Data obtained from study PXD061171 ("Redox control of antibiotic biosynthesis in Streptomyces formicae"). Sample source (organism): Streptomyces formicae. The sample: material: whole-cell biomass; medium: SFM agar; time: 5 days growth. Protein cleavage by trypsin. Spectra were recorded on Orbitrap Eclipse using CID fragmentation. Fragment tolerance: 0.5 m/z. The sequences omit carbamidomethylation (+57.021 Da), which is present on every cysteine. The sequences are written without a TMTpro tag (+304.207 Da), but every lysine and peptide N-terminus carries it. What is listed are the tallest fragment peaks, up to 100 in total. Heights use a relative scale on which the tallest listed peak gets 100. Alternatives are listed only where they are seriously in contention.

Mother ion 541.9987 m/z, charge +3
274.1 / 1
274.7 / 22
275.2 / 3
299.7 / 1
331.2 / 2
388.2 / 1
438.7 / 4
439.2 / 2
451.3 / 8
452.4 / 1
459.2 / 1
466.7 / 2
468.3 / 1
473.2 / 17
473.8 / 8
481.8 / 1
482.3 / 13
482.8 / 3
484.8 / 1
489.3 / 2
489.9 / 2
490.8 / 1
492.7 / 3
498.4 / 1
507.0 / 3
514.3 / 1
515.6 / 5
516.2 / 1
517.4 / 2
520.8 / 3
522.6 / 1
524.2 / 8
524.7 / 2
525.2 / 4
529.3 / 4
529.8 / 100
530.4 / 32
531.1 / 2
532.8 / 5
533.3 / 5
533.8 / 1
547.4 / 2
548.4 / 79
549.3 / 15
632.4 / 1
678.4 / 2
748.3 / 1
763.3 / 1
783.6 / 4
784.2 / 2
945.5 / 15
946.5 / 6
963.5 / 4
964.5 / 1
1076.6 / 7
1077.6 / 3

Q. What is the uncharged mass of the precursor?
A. Mass (neutral) 1622.974 Da, computed as (m/z − 1.00728) × 3.

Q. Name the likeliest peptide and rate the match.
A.
#1 ELTDLSLPK 0.99

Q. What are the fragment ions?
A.
b7-H2O^2 529.8
y2 548.4
y2-H2O 530.4
y2^2 274.7
b6-H2O^2 473.2
b6-H2O 945.5
y2+i 549.3
b6^2 482.3
y1 451.3
b7 1076.6
b6-H2O+i 946.5
b5^2 438.7
b2-H2O 529.3
b6 963.5
b2 547.4
y6^2 489.3
y1+i 452.4
b6+i 964.5